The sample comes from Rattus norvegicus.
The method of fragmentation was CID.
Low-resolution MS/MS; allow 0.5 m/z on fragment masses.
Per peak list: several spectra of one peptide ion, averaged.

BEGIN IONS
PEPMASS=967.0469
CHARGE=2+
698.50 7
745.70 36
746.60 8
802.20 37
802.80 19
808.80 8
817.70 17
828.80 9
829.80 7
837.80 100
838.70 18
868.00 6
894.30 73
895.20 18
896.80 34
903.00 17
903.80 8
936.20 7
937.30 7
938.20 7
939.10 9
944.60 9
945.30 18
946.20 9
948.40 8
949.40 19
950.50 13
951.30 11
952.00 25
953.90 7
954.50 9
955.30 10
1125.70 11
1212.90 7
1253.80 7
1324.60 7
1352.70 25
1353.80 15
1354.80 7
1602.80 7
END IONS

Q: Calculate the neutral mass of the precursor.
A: Multiplying (m/z − 1.00728) by 2 gives a neutral mass of 1932.079 Da.

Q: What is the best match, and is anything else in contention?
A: IADRLEANLEQVHLALK [99%]

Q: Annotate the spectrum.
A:
698.50 b6
745.70 b13++
802.20 b14++
808.80 y7 or y14-H2O++
817.70 y14++
837.80 b15++
894.30 b16++
1125.70 b10
1253.80 b11
1352.70 b12
1353.80 b12 13C
1602.80 b14

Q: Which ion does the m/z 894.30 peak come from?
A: Peak m/z 894.30 -> b16++: the first 16 residues (IADRLEANLEQVHLAL), charge 2+.

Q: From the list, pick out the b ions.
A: b6, b10, b11, b12, b13, b14, b15 and b16.

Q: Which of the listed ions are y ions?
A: y14.

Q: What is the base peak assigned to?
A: That peak, m/z 837.80, is b15++: the first 15 residues (IADRLEANLEQVHLA), charge 2+.